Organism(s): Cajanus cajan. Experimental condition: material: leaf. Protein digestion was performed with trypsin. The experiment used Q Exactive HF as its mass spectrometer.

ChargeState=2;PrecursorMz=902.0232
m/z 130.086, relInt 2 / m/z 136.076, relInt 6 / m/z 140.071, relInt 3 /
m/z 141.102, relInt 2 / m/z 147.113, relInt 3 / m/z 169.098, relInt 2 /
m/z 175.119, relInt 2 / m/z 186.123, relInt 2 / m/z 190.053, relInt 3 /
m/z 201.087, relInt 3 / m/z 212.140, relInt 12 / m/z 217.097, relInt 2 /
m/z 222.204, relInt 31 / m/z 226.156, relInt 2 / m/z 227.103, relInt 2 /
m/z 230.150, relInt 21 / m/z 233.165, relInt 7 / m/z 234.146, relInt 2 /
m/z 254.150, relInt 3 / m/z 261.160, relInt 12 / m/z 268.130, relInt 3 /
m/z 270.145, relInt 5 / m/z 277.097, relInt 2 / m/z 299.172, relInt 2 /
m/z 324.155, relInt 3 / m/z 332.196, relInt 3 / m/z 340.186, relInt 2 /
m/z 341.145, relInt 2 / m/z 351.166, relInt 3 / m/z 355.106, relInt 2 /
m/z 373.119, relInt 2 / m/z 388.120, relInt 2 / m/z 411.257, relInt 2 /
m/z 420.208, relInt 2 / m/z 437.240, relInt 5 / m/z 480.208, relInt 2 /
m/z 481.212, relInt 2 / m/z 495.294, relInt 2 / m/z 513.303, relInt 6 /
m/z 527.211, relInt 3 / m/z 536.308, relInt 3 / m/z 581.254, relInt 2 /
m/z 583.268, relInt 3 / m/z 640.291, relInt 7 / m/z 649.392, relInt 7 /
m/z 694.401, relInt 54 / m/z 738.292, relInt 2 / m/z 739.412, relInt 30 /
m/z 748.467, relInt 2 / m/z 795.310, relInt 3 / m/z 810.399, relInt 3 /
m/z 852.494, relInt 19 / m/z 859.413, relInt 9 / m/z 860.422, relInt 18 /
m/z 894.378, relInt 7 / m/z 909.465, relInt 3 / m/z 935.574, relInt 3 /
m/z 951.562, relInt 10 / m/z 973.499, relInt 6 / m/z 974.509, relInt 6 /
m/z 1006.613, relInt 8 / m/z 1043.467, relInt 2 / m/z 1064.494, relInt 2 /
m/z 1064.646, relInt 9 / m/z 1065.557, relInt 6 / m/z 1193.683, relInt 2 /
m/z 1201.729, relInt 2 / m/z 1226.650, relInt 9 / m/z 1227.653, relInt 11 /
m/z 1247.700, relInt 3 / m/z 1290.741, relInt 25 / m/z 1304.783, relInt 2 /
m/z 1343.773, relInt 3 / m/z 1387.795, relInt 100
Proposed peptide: unknown
Precursor neutral mass: 1802.032 Da